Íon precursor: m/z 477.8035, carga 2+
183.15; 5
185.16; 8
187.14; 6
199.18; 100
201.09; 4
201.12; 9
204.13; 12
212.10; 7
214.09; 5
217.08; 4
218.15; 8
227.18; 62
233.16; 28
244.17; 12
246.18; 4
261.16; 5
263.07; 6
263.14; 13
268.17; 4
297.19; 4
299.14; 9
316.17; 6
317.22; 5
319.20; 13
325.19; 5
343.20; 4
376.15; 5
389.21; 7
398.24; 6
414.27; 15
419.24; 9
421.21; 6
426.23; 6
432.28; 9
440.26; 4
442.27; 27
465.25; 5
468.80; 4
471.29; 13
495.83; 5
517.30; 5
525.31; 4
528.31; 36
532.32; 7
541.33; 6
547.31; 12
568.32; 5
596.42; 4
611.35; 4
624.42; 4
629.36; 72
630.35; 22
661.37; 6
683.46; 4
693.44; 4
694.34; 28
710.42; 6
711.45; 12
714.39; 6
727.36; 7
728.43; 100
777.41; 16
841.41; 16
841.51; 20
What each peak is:
mz,ion
199.18,a2
201.12,internal-VT
204.13,y2
212.10,internal-GGP
227.18,b2
268.17,internal-GPL
317.22,y3
325.19,internal-GGPL
414.27,y4
468.80,precursor-H2O++
471.29,y5
528.31,y6
541.33,b6
611.35,y7-H2O
629.36,y7
710.42,y8-H2O
728.43,y8
841.51,y9
Best candidate: ILVTGGPLGK
Certainty: almost certain
PTMs: none
Formula: C44H79N11O12
Calculated monoisotopic mass: 953.5910 Da
Precursor error: +1.5 ppm
Share of listed intensity explained: 55%
Cleavages seen: 8 of 9
From protein: Organic solvent tolerance-like N-terminal domain-containing protein (CT2096, Q8KAR0)
Location: 269-278
Residues the ladder does not order: G9-K10
Likely co-fragmented peptide: LFM(ox)DITAK/2 at m/z 477.75, with y2 218.15, b2 261.16, y3 319.20, y4 432.28, y5 547.31, y6 694.34, y7 841.41

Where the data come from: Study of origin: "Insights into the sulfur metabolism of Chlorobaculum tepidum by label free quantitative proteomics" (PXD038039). The sample material stems from Chlorobaculum tepidum TLS. The sample: material: whole cell lysate; time: 40 hours post incubation. The digesting enzyme was trypsin. Fragmentation by HCD.